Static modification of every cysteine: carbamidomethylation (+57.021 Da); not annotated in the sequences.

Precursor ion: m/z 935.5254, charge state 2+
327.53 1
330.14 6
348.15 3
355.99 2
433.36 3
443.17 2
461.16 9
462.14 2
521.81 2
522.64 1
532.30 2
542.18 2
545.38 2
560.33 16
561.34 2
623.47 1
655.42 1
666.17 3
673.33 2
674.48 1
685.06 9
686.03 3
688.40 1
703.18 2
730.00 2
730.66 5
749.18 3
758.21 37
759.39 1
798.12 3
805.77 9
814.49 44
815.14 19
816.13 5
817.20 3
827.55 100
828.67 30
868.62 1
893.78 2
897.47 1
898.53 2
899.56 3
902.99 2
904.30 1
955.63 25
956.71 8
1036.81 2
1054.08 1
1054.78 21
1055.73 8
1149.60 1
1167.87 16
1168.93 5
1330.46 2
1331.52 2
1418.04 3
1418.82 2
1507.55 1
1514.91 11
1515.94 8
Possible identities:
1. [Formyl]-VDIPSYLVKPGQTIGVR (prob. 0.85)
Mass error: +0.1 ppm
Intensity explained: 73%
Backbone bonds with an ion: 10 of 16
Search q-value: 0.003
Protein: Small ribosomal subunit protein uS4 (rpsD, P21466)
Location: 126-142
Species: Bacillus subtilis
Precursor neutral mass: 1869.036 Da
Order taken from the database: V1-D2, Q12-R17
Peaks accounted for: 666.17 y12^2, 673.33 y6, 703.18 b6, 730.66 y7, 749.18 y14-18^2, 758.21 y14^2, 805.77 y15-18^2, 814.49 y15^2, 827.55 y8, 828.67 y8 13C, 955.63 y9, 956.71 y9 13C, 1054.78 y10, 1055.73 y10 13C, 1167.87 y11, 1168.93 y11 13C, 1418.04 y13, 1514.91 y14, 1515.94 y14 13C

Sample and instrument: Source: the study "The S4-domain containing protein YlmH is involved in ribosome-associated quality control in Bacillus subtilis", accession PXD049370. Sampled organism(s): Bacillus subtilis subsp. subtilis str. 168. Experimental condition: strain: 168; material: cells; medium: LB; extract: anti-FLAG affinity pull-down, in-gel tryptic digest. The digesting enzyme was trypsin. Mass spectrometer used: Q Exactive Plus. Fragments were measured at unit resolution, so match them within 0.5 m/z.